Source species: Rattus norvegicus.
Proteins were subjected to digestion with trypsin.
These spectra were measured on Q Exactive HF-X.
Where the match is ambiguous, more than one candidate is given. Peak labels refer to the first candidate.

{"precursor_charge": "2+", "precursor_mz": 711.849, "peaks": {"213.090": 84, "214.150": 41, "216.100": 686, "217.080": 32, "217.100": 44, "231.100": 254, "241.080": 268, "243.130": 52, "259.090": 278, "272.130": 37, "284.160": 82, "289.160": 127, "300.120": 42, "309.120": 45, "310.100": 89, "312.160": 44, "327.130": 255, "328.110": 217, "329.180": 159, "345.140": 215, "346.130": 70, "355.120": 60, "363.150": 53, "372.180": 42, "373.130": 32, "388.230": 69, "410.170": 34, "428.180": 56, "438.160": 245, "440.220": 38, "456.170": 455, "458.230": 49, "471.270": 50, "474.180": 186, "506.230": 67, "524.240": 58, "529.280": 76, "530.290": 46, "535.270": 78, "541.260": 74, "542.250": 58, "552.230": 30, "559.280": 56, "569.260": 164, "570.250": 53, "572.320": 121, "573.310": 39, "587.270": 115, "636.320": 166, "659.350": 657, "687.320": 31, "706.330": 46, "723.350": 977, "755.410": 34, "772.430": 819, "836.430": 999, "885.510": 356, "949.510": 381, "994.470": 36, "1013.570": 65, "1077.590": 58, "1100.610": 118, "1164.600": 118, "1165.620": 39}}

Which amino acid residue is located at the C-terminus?
Residue: arginine (R).

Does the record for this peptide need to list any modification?
Yes, specifically oxidation on M9.

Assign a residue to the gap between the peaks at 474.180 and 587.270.
The residue mass of leucine or isoleucine (L/I) is 113.084, which matches the gap of 113.090.

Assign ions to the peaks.
289.160 (y2+ +NR), 388.230 (y3+ +V), 535.270 (y4+ +M[Oxidation]), 636.320 (y5+ +T), 723.350 (y6+ +S), 836.430 (y7+ +I), 949.510 (y8+ +I), 1077.590 (y9+ +Q), 1164.600 (y10+ +S), 259.090 (b2+ +EE), 346.130 (b3+ +S), 474.180 (b4+ +Q), 587.270 (b5+ +I), 272.130 (y2-NH3+), 471.270 (y4-CH4SO+), 659.350 (y6-CH4SO+), 706.330 (y6-NH3+), 772.430 (y7-CH4SO+), 885.510 (y8-CH4SO+), 1013.570 (y9-CH4SO+), 530.290 (y9-H2O++), 1100.610 (y10-CH4SO+), 241.080 (b2-H2O+), 328.110 (b3-H2O+), 456.170 (b4-H2O+), 569.260 (b5-H2O+), 570.250 (b5-NH3+), 231.100 (a2+), 216.100 (int SQ), 217.080 (int ES), 327.130 (int ESQ-H2O), 329.180 (int SQI), 345.140 (int ESQ)

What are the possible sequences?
{"EESQIISTM[Oxidation]VNR": "99%"}

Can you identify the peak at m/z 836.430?
The peak at m/z 836.430 is assigned to y7+, which represents the last 7 residues (ISTMVNR), charge 1+.